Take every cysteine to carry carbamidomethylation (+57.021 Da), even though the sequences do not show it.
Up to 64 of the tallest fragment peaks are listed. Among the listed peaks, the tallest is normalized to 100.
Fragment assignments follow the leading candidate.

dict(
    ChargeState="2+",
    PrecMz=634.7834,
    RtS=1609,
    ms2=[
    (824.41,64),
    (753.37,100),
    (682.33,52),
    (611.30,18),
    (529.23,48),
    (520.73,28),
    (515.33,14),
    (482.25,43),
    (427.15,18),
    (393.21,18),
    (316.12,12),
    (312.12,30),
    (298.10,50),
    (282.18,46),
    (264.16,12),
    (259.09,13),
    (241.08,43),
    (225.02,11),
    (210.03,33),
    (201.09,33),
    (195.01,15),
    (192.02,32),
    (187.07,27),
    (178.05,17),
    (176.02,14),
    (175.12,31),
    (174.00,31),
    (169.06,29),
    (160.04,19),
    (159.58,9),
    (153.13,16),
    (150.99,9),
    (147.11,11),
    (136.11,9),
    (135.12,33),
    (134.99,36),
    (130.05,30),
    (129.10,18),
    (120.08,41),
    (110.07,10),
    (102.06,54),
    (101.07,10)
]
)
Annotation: {"153.13": "y1 +K[Label:13C(6)]", "282.18": "y2 +E", "482.25": "y4 +AE", "611.30": "y5 +E", "682.33": "y6 +A", "753.37": "y7 +A", "824.41": "y8 +A", "187.07": "b2 +EG", "316.12": "b3 +E", "135.12": "y1-H2O", "136.11": "y1-NH3", "264.16": "y2-H2O", "393.21": "y3-H2O", "169.06": "b2-H2O", "298.10": "b3-H2O", "427.15": "b4-H2O", "102.06": "a1", "201.09": "internal EA", "241.08": "internal EE-H2O", "259.09": "internal EE"}
Rank 1: EGEEAAAEAEEK[Label:13C(6)] - 99%
Modifications: a heavy SILAC label on K12
Theoretical neutral mass: 1267.5511 Da
Error: +0.9 ppm
Bond coverage: 9 of 11
From protein: Protein flightless-1 homolog (Flii, Q9JJ28)
Residues: 965-976
Species: Mus musculus
Order taken from the database: E1-G2, A9-E10

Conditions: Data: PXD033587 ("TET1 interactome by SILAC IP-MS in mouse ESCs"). The sample material stems from Mus musculus. Conditions of this sample: material: embryonic stem cells; silac mix: Tet1 FLAG IP (light) vs empty vector IP (heavy). Proteins were proteolysed with trypsin. Acquired on LTQ Orbitrap Velos with HCD.